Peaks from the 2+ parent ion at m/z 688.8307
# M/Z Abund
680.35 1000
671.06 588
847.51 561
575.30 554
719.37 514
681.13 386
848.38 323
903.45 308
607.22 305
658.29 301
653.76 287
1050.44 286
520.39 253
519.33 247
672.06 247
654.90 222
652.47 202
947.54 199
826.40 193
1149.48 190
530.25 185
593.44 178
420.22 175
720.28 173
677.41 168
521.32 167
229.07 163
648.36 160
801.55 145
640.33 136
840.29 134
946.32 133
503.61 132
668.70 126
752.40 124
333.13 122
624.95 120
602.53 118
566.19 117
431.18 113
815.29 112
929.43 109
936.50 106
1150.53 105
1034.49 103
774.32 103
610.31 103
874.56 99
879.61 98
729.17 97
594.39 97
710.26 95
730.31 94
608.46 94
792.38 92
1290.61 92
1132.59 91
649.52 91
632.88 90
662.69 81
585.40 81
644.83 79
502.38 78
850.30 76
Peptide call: LDDSVQAEVSGEK, near certain
Precursor mass error: +0.1 ppm; Share of listed intensity explained: 27%; Bonds covered: 8 of 12; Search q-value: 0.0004; Source protein: AIG1-type G domain-containing protein (KP509_01G052900, A0A8T2VGX8); Residues: 423-435; Species: Ceratopteris richardii; Precursor neutral mass: 1375.647 Da; Order not fixed by the main ion series: L1-D2, D3-S4, G11-K13
Annotated peaks:
847.51	y8
719.37	y7
848.38	y8 M+1
658.29	b6
519.33	y5
530.25	b5
420.22	y4
720.28	y7 M+1
229.07	b2
648.36	y6
640.33	b6-H2O
333.13	y3
431.18	b4
929.43	y9-NH3 or a9

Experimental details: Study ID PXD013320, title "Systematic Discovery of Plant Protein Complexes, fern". The specimen is from Ceratopteris richardii. Sample conditions: run type: fraction series; material: frond extract; extract: native extract, size exclusion chromatography. Digestion protease: trypsin. The peptides were measured on Orbitrap Fusion. MS2 resolution: low (0.5 m/z tolerance).